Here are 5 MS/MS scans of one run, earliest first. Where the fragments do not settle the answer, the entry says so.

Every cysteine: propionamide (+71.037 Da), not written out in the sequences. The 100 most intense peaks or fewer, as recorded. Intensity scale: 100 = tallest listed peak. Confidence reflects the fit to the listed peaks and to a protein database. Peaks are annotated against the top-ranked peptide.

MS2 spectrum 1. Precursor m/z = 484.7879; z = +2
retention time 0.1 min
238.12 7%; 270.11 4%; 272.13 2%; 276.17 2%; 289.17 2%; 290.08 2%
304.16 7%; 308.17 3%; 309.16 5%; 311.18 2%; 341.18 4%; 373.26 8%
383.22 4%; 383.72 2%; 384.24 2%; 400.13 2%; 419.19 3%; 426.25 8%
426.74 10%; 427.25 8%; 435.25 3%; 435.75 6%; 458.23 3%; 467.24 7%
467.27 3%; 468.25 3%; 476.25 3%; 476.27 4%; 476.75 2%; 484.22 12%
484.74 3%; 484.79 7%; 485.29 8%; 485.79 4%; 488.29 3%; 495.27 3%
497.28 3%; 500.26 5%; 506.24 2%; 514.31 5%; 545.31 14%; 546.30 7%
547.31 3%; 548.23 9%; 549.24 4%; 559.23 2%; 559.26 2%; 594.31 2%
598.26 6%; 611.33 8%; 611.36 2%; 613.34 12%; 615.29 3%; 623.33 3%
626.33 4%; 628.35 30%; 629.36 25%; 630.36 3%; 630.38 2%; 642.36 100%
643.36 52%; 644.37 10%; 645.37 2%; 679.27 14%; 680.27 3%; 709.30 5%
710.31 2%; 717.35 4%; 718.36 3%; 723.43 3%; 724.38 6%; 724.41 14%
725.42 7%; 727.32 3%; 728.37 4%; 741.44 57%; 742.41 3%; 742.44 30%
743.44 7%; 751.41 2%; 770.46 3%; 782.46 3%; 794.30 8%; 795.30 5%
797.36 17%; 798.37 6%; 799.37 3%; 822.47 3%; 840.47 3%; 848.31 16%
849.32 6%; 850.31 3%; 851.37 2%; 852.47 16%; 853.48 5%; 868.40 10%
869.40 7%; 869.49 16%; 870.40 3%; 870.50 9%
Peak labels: y4 (514.31) | y5 (628.35) | y6 (741.44) | y7 (869.49) | y7(2+) (435.25) | b5 (611.36) | b7 (822.47) | y3-NH3 (341.18) | y4-NH3 (497.28) | y5-NH3 (611.33) | y6-NH3 (724.41) | y7-NH3 (852.47) | y7-NH3(2+) (426.74) | prec-NH3(2+) (476.27) | prec(2+) (484.79) | y7-NH3(2+)+i (427.25) | prec(2+)+i (485.29) | y5+i (629.36) | y5+2i (630.36) | y6-NH3+i (725.42) | y6+i (742.44) | y6+2i (743.44) | y7-NH3+i (853.48) | y7+i (870.50)
Peptide call: VQLNRPNK
Confidence: near certain, 99%
PTMs: none | Taxon: Homo sapiens | Observed mass: 967.561 Da | Specificity: one end was not made by the enzyme

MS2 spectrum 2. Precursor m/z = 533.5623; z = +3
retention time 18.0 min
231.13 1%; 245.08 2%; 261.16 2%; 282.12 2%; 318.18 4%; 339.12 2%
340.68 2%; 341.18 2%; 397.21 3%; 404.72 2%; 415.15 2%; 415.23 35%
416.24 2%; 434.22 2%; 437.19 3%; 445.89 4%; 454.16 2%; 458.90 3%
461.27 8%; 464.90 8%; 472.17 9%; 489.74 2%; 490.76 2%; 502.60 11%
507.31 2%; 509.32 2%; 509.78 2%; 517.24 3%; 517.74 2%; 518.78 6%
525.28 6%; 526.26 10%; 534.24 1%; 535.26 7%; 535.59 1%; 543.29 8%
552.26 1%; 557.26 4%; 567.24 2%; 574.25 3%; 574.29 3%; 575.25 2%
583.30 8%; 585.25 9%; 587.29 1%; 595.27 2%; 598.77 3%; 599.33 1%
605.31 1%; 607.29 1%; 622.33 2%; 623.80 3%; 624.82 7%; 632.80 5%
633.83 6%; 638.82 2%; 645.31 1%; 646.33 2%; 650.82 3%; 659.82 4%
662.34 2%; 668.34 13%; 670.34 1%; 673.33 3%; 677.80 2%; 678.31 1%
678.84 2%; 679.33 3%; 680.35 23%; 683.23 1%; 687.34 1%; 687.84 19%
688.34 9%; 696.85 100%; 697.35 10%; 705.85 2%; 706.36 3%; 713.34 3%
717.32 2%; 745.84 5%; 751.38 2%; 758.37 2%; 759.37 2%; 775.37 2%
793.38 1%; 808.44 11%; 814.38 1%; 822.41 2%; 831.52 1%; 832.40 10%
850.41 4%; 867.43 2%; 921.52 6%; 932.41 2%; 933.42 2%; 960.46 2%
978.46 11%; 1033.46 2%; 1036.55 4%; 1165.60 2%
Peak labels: y4 (437.19) | y5 (574.25) | y6 (687.34) | y7 (758.37) | y8 (932.41) | y9 (1033.46) | y9(2+) (517.24) | y10(2+) (598.77) | y12(2+) (677.80) | b2 (245.08) | y3-H2O (282.12) | y9(2+)+i (517.74) | y5+i (575.25) | y12(2+)+i (678.31) | y8+i (933.42)
Peptide call: DEGTYTCALHHSGH
Confidence: very likely, 90%
PTMs: only the fixed ones | Taxon: Homo sapiens | Observed mass: 1597.665 Da | Specificity: one end was not made by the enzyme

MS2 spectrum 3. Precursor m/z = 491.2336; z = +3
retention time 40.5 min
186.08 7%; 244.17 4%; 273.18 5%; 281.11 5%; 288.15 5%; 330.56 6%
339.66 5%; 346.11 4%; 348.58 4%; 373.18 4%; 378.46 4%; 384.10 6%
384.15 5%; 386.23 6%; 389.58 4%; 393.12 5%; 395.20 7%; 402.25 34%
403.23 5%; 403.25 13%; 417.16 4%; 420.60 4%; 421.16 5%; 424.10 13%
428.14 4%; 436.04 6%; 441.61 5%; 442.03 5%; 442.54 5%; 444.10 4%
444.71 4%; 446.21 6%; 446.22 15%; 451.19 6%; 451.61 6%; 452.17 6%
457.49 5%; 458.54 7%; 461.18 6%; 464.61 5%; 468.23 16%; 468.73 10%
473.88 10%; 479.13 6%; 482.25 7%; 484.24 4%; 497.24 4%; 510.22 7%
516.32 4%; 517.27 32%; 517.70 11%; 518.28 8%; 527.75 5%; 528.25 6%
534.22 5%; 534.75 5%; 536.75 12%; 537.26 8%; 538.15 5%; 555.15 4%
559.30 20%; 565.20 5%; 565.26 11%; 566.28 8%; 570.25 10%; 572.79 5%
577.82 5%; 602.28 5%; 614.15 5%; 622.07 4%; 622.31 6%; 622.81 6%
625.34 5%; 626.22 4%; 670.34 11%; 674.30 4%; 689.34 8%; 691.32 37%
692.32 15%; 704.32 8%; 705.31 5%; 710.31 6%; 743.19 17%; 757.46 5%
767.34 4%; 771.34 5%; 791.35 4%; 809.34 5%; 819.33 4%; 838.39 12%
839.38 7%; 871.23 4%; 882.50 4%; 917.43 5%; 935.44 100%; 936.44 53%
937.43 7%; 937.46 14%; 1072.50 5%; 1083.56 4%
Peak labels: y3 (402.25) | y4 (517.27) | y5 (691.32) | y6 (838.39) | y7 (935.44) | y8 (1072.50) | y8(2+) (536.75) | y9(2+) (565.26) | y5-NH3 (674.30) | y3+i (403.25) | y4+i (518.28) | y8(2+)+i (537.26) | y5+i (692.32) | y6+i (839.38) | y7+i (936.44)
Peptide call: NDLGHPFCN[+0.9840]NLR
Confidence: very likely, 90%
Not ruled out: NDLGHPFCNN[+0.9840]LR (long shot, 5%)
PTMs: deamidation on N9 | Taxon: Homo sapiens | Observed mass: 1470.679 Da

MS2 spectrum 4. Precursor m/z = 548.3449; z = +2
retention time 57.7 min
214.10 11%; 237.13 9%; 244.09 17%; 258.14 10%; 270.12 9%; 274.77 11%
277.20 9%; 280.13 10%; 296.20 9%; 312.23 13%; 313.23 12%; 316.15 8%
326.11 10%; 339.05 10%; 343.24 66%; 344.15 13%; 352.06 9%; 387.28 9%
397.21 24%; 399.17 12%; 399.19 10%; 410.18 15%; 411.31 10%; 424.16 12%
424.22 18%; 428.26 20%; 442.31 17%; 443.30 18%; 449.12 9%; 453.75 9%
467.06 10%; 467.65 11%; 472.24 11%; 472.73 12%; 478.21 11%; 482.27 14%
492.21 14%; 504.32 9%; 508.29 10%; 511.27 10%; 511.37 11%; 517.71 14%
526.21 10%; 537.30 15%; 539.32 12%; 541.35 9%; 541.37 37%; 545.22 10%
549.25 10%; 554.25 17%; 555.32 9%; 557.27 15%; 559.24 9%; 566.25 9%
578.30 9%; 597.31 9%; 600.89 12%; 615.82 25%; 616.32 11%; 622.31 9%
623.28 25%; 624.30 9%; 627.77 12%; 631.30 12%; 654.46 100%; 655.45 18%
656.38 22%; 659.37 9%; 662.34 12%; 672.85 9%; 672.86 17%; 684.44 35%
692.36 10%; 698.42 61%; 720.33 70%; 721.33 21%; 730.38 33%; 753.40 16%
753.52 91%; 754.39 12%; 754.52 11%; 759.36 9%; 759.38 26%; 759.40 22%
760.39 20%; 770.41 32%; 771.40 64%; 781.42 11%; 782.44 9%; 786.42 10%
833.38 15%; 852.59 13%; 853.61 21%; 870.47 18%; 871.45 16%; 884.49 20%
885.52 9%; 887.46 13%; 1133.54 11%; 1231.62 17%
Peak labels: y3 (343.24) | y4 (442.31) | y5 (541.37) | y6 (654.46) | y7 (753.52) | y8 (852.59) | b2 (244.09) | b5 (555.32) | b4-H2O (424.22) | b5-H2O (537.30) | int VVL (312.23) | y7+i (754.52)
Peptide call: ENVVLVVPVK
Confidence: near certain, 99%
PTMs: none | Taxon: Homo sapiens | Observed mass: 1094.675 Da | Specificity: one end was not made by the enzyme

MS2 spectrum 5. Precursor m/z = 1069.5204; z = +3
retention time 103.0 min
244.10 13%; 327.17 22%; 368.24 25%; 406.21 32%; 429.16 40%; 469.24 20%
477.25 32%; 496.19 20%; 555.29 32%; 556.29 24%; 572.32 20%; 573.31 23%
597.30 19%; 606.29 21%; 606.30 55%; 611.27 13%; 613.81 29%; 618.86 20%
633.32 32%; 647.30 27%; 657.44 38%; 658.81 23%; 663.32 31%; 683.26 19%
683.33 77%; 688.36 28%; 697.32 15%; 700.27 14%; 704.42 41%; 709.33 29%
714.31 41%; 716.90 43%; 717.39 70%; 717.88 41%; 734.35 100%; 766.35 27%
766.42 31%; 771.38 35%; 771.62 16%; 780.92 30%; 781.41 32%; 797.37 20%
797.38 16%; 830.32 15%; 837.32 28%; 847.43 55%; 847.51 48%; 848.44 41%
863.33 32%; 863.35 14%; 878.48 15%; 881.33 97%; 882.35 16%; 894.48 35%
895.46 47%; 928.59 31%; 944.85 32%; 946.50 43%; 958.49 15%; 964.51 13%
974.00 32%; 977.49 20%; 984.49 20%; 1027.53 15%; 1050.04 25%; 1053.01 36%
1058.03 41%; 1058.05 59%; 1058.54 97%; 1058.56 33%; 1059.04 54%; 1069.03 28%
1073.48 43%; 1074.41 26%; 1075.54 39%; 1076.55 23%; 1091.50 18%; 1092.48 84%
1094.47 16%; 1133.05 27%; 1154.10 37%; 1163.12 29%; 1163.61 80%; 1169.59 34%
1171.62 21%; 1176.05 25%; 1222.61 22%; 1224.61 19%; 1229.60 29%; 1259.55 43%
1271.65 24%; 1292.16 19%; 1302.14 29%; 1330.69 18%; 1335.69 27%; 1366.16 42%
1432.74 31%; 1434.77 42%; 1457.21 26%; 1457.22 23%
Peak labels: y3 (406.21) | y4 (477.25) | y5 (606.29) | y6 (734.35) | y7 (847.43) | y8 (946.50) | y9 (1075.54) | y10 (1222.61) | y11 (1335.69) | y12 (1432.74) | y13(2+) (780.92) | y17(2+) (974.00) | y19(2+) (1058.05) | y21(2+) (1163.12) | b8 (881.33) | b12 (1259.55) | y9-NH3 (1058.54) | y21-H2O(2+) (1154.10) | b8-H2O (863.33) | b10-H2O (1073.48) | int PAGT (327.17) | int PTDD (429.16) | y19(2+)+i (1058.56) | y9+i (1076.55)
Peptide call: MYPTDDSAPLPAGTLDQPLFEVIQEAMQK isolated at M+1
Confidence: likely, 65%
Not ruled out: MYPTDDSAPLPAGTLDQ[+0.9840]PLFEVIQEAMQK (long shot, 20%)
Taxon: Homo sapiens | Observed mass: 3205.539 Da (M+1 peak)

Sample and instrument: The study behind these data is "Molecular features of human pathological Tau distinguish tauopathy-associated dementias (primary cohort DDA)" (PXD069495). Sampled organism(s): Homo sapiens. Conditions of this sample: material: cerebral cortex; clinical group: Alzheimer disease; extract: sarkosyl-insoluble fraction. The digestion used trypsin. The measurements were made on timsTOF Pro.